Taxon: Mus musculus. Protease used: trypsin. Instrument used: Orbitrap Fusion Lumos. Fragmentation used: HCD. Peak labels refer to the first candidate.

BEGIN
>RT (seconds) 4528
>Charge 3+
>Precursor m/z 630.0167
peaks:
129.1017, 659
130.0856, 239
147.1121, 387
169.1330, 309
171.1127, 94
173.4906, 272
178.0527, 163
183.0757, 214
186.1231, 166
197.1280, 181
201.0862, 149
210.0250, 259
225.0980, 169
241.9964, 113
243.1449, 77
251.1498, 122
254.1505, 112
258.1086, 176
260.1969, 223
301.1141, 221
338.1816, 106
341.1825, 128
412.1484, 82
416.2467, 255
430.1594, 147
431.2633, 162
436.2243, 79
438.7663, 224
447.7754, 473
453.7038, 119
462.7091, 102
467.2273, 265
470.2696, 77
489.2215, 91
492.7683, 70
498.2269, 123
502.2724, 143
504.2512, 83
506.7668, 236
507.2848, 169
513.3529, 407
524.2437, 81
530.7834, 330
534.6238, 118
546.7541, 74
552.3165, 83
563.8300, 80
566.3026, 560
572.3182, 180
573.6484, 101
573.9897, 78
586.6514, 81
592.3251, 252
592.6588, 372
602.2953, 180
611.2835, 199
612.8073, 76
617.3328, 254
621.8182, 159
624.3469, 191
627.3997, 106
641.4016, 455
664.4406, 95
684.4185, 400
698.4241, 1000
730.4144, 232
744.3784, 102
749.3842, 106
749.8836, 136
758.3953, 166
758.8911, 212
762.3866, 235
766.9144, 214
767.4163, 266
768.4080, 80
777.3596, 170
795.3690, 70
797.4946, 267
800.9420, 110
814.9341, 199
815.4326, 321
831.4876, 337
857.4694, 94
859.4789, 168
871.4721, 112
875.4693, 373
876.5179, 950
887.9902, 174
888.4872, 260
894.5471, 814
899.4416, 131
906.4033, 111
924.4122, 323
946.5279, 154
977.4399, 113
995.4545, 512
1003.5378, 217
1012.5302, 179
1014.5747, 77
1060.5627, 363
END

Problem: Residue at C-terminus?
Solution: Lysine, i.e. K.

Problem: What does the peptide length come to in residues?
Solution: Peptide length = 16 residues.

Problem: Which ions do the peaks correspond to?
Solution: 147.1121 = y1; 260.1969 = y2; 664.4406 = y5; 876.5179 = y7; 438.7663 = y7(2+); 507.2848 = y8(2+); 563.8300 = y9(2+); 766.9144 = y12(2+); 859.4789 = y14(2+); 887.9902 = y15(2+); 592.3251 = y15(3+); 171.1127 = b2; 470.2696 = b5; 762.3866 = b7; 875.4693 = b8; 1012.5302 = b9; 506.7668 = b9(2+); 612.8073 = b11(2+); 758.3953 = b13(2+); 814.9341 = b14(2+); 871.4721 = b15(2+); 129.1017 = y1-18; 130.0856 = y1-17; 744.3784 = b7-18; 857.4694 = b8-18; 749.3842 = b13-18(2+); 749.8836 = b13-17(2+); 624.3469 = precursor-17(3+); 243.1449 = int(GGK); 341.1825 = int(PDK); 504.2512 = int(PDKY); 617.3328 = int(PDKYI); 730.4144 = int(PDKYIL); 592.6588 = y15(3+)+i; 758.8911 = b13(2+)+i; 767.4163 = y12(2+)+i; 815.4326 = b14(2+)+i; 888.4872 = y15(2+)+i

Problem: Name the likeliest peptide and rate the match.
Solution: LGGKNYELHPDKYILK (99%)
Further peaks fit a co-eluting peptide: LTHGDSPSEAPVGPLGQVK (3+, m/z 630.33): 431.2633 = y4; 611.2835 = b6; 641.4016 = y6; 698.4241 = y7; 795.3690 = b8; 797.4946 = y8; 894.5471 = y9; 924.4122 = b9; 995.4545 = b10